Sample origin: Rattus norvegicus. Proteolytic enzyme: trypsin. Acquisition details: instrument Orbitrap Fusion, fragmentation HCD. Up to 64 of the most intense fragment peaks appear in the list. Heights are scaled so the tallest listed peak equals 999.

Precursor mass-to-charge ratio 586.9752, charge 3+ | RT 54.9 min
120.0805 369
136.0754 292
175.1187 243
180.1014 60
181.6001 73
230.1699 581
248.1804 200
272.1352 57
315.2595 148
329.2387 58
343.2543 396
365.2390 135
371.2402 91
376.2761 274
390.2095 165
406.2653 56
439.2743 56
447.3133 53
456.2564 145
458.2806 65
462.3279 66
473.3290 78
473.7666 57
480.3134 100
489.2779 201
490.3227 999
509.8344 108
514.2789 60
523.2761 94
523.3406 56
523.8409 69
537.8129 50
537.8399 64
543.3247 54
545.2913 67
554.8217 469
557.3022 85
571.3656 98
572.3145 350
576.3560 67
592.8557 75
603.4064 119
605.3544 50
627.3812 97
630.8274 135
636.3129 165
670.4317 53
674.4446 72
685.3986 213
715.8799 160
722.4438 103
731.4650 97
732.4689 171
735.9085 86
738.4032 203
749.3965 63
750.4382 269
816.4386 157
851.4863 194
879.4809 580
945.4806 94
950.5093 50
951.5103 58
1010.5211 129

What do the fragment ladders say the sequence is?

For precursor m/z 586.9752 and charge 3+: neutral mass 1757.904 Da.

y ladder (C-terminus first), start = water + proton (19.018):
y1 175.1187: +156.1009 = R
y3 390.2095: +215.0908 = a gap, perhaps N + T, or Q + S
y4 489.2779: +99.0684 = V
y5 636.3129: +147.0350 = M(+15.99)
y6 749.3965: +113.0836 = L/I
From the end of the y ladder to the whole peptide (MH+): 1009.51 = a gap that this step does not resolve

b ladder (N-terminus first), start = proton (1.007):
b1 343.2543: +342.2470 = L/I with the terminal +229.16
b2 490.3227: +147.0684 = F
b4 750.4382: +260.1155 = a gap, perhaps L/I + M(+15.99), or P + Y
b5 879.4809: +129.0427 = E
b6 1010.5211: +131.0402 = M

Sequence with mass gaps: (+229.16)-LF<260.1155>EMLM(+15.99)V<215.0908>R. L is written for L/I.

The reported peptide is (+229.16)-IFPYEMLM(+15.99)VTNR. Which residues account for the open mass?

Gap 260.1155 -> PY (260.116)
Gap 215.0908 -> TN (215.091)
Peptide mass: 1757.905 Da (calculated).

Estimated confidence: almost certain, 99%
Annotation:
y_1: 175.1187
y_3: 390.2095
y_4: 489.2779
y_5: 636.3129
y_6: 749.3965
b_1: 343.2543
b_2: 490.3227
b_4: 750.4382
b_5: 879.4809
b_6: 1010.5211
y_2-NH3: 272.1352
y_5-CH4SO: 572.3145
y_6-CH4SO: 685.3986
y_7-CH4SO: 816.4386
y_8-CH4SO: 945.4806
a_1: 315.2595
a_2: 462.3279
a_4: 722.4438
a_5: 851.4863
imm F: 120.0805
imm Y: 136.0754
intact tag: 230.1699